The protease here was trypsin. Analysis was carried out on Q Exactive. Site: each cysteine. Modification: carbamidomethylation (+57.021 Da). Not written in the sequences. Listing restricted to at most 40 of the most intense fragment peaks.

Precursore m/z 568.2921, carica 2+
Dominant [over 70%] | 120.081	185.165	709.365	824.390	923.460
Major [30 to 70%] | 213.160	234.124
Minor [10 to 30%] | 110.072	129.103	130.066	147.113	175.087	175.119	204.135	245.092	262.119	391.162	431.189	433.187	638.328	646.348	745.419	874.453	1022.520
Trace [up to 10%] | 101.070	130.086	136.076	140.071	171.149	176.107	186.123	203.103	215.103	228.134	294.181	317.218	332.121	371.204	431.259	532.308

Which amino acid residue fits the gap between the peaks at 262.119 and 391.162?
A gap of 129.043 fits glutamate (E), residue mass 129.043.

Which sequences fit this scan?
NFEVNTNLGK - very strong

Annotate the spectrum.
Imm-F: 120.081
y1-H2O: 129.103
y1-NH3: 130.086
y1: 147.113
y2-H2O: 186.123
y2: 204.135
a2: 234.124
b2-NH3: 245.092
b2: 262.119
y3: 317.218
b3: 391.162
y4: 431.259
y5: 532.308
y6: 646.348
y7: 745.419
y8: 874.453

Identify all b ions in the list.
b2 and b3.